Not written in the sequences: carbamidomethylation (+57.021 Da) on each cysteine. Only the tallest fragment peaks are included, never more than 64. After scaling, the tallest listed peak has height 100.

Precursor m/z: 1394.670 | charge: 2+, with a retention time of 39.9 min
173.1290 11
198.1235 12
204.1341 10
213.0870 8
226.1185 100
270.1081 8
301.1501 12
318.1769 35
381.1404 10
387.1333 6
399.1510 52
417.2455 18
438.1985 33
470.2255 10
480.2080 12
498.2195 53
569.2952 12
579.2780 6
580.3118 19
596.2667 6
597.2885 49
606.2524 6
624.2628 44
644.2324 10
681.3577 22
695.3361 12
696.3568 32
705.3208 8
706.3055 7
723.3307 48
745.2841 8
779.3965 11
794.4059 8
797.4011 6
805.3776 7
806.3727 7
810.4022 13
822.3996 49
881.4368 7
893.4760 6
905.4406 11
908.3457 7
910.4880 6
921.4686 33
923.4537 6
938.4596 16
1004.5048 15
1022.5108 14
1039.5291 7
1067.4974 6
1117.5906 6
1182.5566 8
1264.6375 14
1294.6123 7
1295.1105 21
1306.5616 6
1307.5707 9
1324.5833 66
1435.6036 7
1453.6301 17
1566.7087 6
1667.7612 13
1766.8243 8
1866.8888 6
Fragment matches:
173.13	a(2)
204.13	y(2)
270.11	int. PDG
301.15	y(3)-NH3
318.18	y(3)
387.13	int. EPC
399.15	int. PDGE
417.25	y(4)
438.20	int. PQPD
498.22	int. PDGEV
580.31	y(5)
597.29	int. PDGEVV
624.26	int. PQPDGE
644.23	int. PCEGAE
681.36	y(6)
695.34	b(7)
806.37	b(8)-H2O
810.40	y(7)
881.44	y(8)
905.44	b(9)-H2O
923.45	b(9)
938.46	y(9)
1004.50	b(10)-H2O
1022.51	b(10)
1067.50	y(10)
1294.61	y(24)^2
1295.11	y(24)^2 isotope
1306.56	y(12)-H2O
1307.57	y(12)-H2O isotope
1324.58	y(12)
1435.60	y(13)-H2O
1453.63	y(13)
1566.71	y(14)
1667.76	y(15)
1766.82	y(16)
Sequences that fit:
1. SIPQPDGEVVVTLEPCEGAETYVNGK: confident
Mods: only the fixed ones
Elemental formula: C120H190N30O44S
Cleavages seen: 17 of 25
Source protein: Kinesin-like protein KIF1C (KIF1C, O43896)
Precursor neutral mass: 2787.325 Da
Order not fixed by the main ion series: S1-I2, P3-G7, E8-V9, P15-C16, G25-K26

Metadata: The proteins underwent trypsin digestion. Mass spectrometer used: Orbitrap Fusion.